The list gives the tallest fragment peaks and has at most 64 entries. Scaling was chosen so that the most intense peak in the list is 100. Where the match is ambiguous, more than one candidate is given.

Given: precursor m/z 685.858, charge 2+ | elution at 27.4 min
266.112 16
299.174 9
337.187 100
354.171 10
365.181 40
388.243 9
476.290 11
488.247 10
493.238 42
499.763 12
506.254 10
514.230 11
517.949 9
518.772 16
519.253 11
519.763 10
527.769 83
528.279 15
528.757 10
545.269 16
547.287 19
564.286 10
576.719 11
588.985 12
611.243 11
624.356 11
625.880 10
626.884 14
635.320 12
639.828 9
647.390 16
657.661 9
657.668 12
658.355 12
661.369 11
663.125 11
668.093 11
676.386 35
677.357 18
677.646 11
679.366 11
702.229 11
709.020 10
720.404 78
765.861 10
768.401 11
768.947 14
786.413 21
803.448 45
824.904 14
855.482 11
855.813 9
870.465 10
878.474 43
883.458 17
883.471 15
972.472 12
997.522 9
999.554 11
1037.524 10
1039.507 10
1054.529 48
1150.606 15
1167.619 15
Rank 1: [Gln->pyro-Glu]-QGPVQKVYNGLQG [0.99]
Formula: C61H95N17O19; Share of listed intensity explained: 48%; Organism: Mus musculus; Neutral mass: 1369.701 Da
Interpreted peaks: a4 337.187; b10^2+ 527.769; b7 720.404; b10 1054.529; y8 878.474; b5 493.238; b4 365.181; b3 266.112; b10-H2O^2+ 518.772; b8 883.471; b11-NH3 1150.606; b11 1167.619; b10-NH3^2+ 519.253; y5 488.247; b12-NH3^2+ 639.828; y3-H2O 299.174; b9 997.522

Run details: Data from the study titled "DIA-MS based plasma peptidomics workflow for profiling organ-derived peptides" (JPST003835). Source organism: Mus musculus. Sample conditions: material: pancreas; extract: endogenous peptide extract. Protease treatment was omitted before the peptides were measured. Acquired on timsTOF HT.